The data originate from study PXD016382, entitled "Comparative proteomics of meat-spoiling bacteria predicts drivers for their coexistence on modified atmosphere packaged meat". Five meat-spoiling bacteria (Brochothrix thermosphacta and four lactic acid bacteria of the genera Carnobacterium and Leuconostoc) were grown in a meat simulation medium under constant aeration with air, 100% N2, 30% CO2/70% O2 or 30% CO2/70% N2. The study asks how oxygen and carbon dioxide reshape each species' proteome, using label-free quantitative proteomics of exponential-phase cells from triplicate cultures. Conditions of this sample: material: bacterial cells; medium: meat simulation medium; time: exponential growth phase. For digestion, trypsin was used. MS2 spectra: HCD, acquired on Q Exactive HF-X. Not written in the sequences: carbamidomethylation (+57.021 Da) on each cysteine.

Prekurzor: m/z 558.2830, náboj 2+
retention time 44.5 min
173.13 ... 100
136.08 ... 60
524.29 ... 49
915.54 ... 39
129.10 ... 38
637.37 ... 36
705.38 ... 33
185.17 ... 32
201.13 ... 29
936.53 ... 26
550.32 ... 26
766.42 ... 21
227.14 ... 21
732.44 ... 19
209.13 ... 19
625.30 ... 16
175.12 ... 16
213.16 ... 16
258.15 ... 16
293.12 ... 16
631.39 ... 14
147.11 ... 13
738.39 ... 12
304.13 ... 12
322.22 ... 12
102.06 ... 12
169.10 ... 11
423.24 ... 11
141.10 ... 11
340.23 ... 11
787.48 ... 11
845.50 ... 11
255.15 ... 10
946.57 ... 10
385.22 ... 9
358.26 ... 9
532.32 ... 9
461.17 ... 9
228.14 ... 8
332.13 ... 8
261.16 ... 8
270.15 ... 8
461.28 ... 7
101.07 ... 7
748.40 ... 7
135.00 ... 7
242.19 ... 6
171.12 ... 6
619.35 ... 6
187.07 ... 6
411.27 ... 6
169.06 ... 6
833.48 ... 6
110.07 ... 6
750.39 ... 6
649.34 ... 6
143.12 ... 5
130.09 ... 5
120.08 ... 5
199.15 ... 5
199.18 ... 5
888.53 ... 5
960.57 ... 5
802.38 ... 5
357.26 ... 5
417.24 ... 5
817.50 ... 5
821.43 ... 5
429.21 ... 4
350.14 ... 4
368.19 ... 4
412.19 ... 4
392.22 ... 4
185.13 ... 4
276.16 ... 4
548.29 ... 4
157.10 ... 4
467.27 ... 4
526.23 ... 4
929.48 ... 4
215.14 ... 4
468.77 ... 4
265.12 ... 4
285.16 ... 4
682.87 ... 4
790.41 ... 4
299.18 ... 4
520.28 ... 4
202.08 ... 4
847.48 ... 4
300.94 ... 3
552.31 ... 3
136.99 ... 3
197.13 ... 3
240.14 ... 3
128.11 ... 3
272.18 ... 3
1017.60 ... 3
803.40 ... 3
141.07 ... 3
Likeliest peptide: EGYEITTFR (very strong, 99%)
Mods: none; Formula: C50H74N12O17; Explained intensity: 23%; Species: Brochothrix thermosphacta; Order not shown by the fragments: E1-G2, T7-F8
Peak annotations:
y1	175.12
y3	423.24
y4	524.29
y5	637.37
y6	766.42
y7	929.48
b2	187.07
b3	350.14
y6-H2O	748.40
b2-H2O	169.06
b3-H2O	332.13
b4-H2O	461.17
a1	102.06
Imm-F	120.08
Imm-Y	136.08